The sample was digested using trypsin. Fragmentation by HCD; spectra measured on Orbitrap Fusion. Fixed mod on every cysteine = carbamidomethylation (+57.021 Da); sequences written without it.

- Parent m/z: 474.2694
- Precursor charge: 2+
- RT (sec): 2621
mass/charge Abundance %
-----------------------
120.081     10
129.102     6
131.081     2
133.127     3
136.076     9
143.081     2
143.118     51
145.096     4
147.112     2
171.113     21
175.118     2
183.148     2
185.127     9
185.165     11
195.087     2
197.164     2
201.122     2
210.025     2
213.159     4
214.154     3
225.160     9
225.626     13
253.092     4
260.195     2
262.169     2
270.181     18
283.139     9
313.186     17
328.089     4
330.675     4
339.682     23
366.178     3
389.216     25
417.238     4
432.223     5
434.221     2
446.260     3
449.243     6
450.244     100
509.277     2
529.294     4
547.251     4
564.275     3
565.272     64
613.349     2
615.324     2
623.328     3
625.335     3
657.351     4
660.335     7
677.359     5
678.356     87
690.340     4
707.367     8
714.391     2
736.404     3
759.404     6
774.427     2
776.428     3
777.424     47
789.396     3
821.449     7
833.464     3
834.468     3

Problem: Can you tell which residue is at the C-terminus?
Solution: Residue: arginine (R).

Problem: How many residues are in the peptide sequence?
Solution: Residue count: 9.

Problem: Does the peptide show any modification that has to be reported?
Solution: Yes. Present: a heavy SILAC label on R9.

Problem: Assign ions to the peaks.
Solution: 143.118 is a2, 171.113 is b2, 185.127 is y1, 185.165 is internal LV-CO, 195.087 is internal HG, 213.159 is internal LV, 225.626 is y4^2, 253.092 is internal DH, 270.181 is b3, 283.139 is y5^2, 313.186 is y3, 330.675 is y6-H2O^2, 339.682 is y6^2, 366.178 is internal LDH, 389.216 is y7^2, 450.244 is y4, 565.272 is y5, 678.356 is y6, 777.424 is y7

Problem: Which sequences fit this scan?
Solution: GLVLDHGAR(+10)
Estimated probability: 0.99
Close rivals: nothing close

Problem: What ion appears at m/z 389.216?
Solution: m/z 389.216, ion y7^2, the last 7 residues (VLDHGAR), charge 2+.